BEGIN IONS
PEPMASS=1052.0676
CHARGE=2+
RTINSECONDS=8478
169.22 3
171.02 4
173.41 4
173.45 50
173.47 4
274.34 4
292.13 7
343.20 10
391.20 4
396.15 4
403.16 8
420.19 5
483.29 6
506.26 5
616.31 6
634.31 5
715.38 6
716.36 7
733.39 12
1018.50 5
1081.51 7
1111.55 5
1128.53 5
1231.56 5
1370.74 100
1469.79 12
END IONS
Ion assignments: y13 = 1370.74 | y14 +V = 1469.79 | b3 +TLQ = 343.20 | b4 +Y = 506.26 | b5 +Q = 634.31 | b6 +V = 733.39 | b5-H2O = 616.31 | b6-H2O = 715.38 | b6-NH3 = 716.36 | QY internal = 292.13 | YQV internal = 391.20 | QYQ internal = 420.19
Best hit: TLQYQVPGGMLSNLVNQLK
Confidence: 60%
Precursor neutral mass: 2102.121 Da

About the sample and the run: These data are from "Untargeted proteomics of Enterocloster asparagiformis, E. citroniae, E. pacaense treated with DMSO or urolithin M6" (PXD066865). Sample details: material: cell lysate; treatment: vehicle (DMSO); time: 4 h. The protease used was trypsin. Data were collected on Orbitrap Fusion.